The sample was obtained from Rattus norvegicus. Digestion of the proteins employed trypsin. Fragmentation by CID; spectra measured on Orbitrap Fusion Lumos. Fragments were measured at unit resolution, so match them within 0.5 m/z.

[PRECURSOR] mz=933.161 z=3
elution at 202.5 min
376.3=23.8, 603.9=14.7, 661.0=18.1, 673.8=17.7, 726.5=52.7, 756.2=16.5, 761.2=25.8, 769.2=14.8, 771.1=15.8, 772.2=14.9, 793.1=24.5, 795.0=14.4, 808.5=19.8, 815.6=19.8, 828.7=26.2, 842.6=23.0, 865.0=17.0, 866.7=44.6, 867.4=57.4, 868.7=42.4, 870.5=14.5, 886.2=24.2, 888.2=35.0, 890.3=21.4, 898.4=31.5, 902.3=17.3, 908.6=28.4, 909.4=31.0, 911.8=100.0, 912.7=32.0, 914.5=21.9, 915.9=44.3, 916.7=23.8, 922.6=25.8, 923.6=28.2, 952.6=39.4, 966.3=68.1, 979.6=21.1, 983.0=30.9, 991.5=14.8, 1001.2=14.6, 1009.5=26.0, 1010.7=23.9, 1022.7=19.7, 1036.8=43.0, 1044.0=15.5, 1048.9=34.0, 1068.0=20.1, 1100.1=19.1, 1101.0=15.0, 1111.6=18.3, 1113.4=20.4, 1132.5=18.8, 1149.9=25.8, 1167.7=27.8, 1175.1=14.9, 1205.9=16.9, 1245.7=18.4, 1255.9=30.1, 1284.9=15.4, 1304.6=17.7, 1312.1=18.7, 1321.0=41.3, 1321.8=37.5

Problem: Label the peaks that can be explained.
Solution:
* 726.5 = y6
* 952.6 = y8
* 888.2 = y13++
* 966.3 = y15++
* 1167.7 = y19++
* 867.4 = b6
* 866.7 = b12++
* 923.6 = b13++
* 1036.8 = b15++
* 1149.9 = b17++

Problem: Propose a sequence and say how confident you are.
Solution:
1) [TMT6plex]-SFC[Carbamidomethyl]GADVGGFFK[TMT6plex]NPEPELLVR | firm